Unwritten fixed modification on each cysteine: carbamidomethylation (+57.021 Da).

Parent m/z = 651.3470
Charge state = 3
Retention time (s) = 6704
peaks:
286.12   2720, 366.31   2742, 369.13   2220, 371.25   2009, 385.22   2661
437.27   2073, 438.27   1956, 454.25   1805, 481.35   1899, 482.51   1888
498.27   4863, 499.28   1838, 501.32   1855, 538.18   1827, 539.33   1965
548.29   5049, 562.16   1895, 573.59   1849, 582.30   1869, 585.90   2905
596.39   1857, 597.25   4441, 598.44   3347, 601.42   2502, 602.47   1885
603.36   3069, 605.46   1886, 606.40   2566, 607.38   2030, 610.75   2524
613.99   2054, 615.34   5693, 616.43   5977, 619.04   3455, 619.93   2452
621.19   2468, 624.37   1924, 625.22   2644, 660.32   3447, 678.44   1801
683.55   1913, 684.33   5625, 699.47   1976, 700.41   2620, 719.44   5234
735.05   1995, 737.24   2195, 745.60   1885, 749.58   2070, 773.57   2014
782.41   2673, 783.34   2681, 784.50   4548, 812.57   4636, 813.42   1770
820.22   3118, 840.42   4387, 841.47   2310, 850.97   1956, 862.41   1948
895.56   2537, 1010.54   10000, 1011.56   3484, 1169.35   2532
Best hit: AAEEPVSEVTVGVSVLAER(+10) (0.90)
Share of listed intensity explained: 21%; Bond coverage: 6 of 18; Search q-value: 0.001; Source protein: Protein kinase C delta type (PRKCD, Q05655); Residues: 76-94; Neutral mass: 1951.019 Da; Order not fixed by the main ion series: A1-V11, S14-V15, E18-R19
Peak identities: 385.22: y3; 498.27: y4; 499.28: y4 13C; 597.25: b6 or y5; 678.44: y13^2 or b14^2; 684.33: y6; 783.34: y7; 784.50: b16^2; 820.22: b17^2; 840.42: y8; 841.47: y8 13C

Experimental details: Material from Homo sapiens was analysed. Sample details: strain: RPE-1; material: cell lysate; extract: GFP nanotrap immunoprecipitation; silac channels: GFP (light), GFP-SNX3 (medium), GFP-SNX12 (heavy). Proteins were proteolysed with trypsin. How were the spectra acquired? On LTQ Orbitrap Velos, using CID. Fragment m/z values are accurate only to about 0.5.